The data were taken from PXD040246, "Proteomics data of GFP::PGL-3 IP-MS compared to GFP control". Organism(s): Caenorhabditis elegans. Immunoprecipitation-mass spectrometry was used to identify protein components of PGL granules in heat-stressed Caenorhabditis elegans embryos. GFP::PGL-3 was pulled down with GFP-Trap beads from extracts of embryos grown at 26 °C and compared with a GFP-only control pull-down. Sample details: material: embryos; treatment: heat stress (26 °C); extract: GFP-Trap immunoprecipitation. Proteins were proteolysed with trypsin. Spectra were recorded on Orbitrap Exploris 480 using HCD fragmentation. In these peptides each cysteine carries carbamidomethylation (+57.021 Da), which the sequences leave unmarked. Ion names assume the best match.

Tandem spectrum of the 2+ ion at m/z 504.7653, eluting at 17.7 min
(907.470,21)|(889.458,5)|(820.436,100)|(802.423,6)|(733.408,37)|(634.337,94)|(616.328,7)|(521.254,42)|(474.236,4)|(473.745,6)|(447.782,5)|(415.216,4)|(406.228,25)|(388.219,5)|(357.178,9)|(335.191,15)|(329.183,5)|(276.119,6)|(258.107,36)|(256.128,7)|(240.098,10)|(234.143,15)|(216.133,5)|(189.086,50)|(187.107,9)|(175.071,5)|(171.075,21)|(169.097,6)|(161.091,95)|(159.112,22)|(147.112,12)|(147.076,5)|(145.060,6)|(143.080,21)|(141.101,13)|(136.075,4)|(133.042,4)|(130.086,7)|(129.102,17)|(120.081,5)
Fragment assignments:
129.10  y(1)-18
130.09  y(1)-17
147.08  SS-28 internal
147.11  y(1)
159.11  SV-28 internal
161.09  a(2)
169.10  SV-18 internal
171.08  b(2)-18
175.07  SS internal
187.11  SV internal
189.09  b(2)
216.13  y(2)-18
234.14  y(2)
258.11  b(3)-18
276.12  b(3)
335.19  y(3)
357.18  b(4)-18
388.22  y(4)-18
406.23  y(4)
415.22  SVLD internal
521.25  y(5)
616.33  y(6)-18
634.34  y(6)
733.41  y(7)
802.42  y(8)-18
820.44  y(8)
889.46  y(9)-18
907.47  y(9)
Potential peptides:
- TSSVLDATSK (prob. 99%)
Calculated monoisotopic mass: 1007.5135 Da
Precursor error: +2.5 ppm
Intensity explained: 88%
Backbone bonds with an ion: 9 of 9
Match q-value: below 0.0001
Protein: EIF3k (CELE_T16G1.9, Q9U367)
Protein's organism: Caenorhabditis elegans
Precursor neutral mass: 1007.516 Da
Stretches of unproven order: none